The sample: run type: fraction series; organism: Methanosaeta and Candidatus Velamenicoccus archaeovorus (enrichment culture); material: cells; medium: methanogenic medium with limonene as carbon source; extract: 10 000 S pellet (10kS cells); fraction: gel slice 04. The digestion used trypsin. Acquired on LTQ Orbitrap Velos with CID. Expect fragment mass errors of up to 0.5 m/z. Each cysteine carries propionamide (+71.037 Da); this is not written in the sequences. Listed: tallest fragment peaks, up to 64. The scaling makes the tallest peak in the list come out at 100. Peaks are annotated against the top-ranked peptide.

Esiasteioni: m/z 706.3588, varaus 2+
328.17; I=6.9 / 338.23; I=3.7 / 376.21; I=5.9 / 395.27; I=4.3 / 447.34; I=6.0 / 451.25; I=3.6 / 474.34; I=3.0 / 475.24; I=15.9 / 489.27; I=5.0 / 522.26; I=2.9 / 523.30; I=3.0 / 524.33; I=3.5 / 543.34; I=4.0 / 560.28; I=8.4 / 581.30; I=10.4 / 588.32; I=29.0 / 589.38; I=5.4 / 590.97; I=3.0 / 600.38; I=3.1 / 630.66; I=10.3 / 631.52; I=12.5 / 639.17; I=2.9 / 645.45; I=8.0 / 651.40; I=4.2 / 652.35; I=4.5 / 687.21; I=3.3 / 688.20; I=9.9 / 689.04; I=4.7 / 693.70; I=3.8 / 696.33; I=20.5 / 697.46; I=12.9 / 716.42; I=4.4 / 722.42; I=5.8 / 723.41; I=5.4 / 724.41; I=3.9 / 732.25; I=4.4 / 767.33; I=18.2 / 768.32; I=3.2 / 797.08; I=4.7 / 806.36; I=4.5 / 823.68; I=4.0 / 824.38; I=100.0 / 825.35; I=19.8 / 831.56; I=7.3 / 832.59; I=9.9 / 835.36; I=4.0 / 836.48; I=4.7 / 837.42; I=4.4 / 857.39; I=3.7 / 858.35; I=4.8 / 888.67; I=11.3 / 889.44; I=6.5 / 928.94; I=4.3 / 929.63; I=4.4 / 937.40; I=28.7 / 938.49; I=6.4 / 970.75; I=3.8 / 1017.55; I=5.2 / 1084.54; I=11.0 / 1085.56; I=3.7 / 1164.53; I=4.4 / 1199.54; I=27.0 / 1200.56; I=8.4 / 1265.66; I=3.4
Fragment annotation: b(3) (328.17), y(3) (395.27), a(4) (447.34), b(4) (475.24), y(4) (524.33), a(5) (560.28), y(5) (581.30), b(5) (588.32), b(5) iso1 (589.38), y(11)++ (600.38), b(6) (645.45), y(6) (696.33), b(7) (716.42), y(7) (767.33), y(7) iso1 (768.32), y(8)-H2O (806.36), y(8) (824.38), y(8) iso1 (825.35), b(8) (831.56), y(9) (937.40), y(9) iso1 (938.49), b(10) (1017.55), y(10) (1084.54), y(10) iso1 (1085.56), b(11) (1164.53), y(11) (1199.54), y(11) iso1 (1200.56), b(12) (1265.66)
Peptide: VLDFLGADGEFTK (99%)
Theoretical neutral mass: 1410.7031 Da | Matched intensity: 66% | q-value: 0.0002 | Precursor neutral mass: 1410.703 Da | Order not fixed by the main ion series: V1-L2